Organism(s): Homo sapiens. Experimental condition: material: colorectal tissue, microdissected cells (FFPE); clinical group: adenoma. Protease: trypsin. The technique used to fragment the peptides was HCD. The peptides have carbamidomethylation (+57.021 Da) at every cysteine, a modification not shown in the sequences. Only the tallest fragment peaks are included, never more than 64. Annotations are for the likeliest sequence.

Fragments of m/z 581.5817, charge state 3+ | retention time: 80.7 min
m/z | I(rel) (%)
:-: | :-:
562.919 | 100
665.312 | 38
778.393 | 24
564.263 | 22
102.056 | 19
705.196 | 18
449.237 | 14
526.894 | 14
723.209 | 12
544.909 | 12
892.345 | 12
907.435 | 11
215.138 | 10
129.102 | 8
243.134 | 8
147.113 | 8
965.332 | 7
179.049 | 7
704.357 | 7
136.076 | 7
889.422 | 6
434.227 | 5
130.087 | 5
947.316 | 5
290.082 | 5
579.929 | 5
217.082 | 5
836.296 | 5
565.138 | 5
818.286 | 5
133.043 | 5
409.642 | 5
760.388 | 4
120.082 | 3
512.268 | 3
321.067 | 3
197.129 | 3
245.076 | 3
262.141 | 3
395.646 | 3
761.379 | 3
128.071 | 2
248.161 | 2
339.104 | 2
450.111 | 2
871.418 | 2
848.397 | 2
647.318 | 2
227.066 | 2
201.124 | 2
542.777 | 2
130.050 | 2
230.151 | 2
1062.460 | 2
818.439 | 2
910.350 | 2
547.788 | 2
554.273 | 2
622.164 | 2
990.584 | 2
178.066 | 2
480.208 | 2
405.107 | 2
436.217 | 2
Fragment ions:
mz,ion
102.056,immonium E
129.102,y1-H2O
130.087,y1-NH3
133.043,a1
147.113,y1
197.129,int TL-H2O
215.138,int TL
217.082,int TD
227.066,int ED-H2O
230.151,y2-H2O
243.134,int LE
245.076,int ED
248.161,y2
290.082,int CE
321.067,b2
405.107,int CED
449.237,y4
450.111,b3
564.263,y5
565.138,b4
622.164,b5
647.318,y12 2+
665.312,y6
705.196,b6-H2O
723.209,b6
760.388,y7-H2O
761.379,y7-NH3
778.393,y7
818.286,b7-H2O
836.296,b7
889.422,y8-H2O
907.435,y8
947.316,b8-H2O
965.332,b8
Putative peptide: CCEDGTLELTDSNTK (confidence 99%)
PTMs: only the fixed ones; Elemental formula: C67H111N19O31S2; Theoretical neutral mass: 1741.7135 Da; Bonds covered: 12 of 14; Taxon: Homo sapiens